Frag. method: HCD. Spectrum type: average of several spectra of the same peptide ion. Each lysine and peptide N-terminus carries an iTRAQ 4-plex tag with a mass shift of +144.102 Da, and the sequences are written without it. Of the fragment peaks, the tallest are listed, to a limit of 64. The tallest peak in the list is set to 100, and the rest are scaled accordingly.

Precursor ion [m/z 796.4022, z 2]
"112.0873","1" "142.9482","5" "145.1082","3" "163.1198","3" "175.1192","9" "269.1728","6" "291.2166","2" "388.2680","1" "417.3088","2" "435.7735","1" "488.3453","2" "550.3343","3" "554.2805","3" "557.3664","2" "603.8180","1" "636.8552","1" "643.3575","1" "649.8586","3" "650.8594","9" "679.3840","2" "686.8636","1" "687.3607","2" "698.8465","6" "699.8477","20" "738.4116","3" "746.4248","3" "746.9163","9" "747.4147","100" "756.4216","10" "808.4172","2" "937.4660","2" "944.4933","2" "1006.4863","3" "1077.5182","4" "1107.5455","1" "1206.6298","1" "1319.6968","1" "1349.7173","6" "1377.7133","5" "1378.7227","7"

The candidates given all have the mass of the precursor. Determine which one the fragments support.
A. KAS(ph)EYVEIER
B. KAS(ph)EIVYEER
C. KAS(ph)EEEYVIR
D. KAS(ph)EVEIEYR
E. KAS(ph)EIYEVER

It is C, KAS(ph)EEEYVIR.

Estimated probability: 99%
Assigned peaks:
  747.4147 precursor-H3PO4++
  175.1192 y1
  1077.5182 y9-H3PO4
  550.3343 y4
  554.2805 b7-H3PO4++
  1006.4863 y8-H3PO4
  145.1082 cleaved tag
  557.3664 b3-H3PO4
  944.4933 b6-H3PO4
  937.4660 y7
  417.3088 b1
  488.3453 b2
  808.4172 y6
  679.3840 y5
  1319.6968 b9-H3PO4
  1107.5455 b7-H3PO4
  112.0873 imm(R-NH3)
  1206.6298 b8-H3PO4
  603.8180 b8-H3PO4++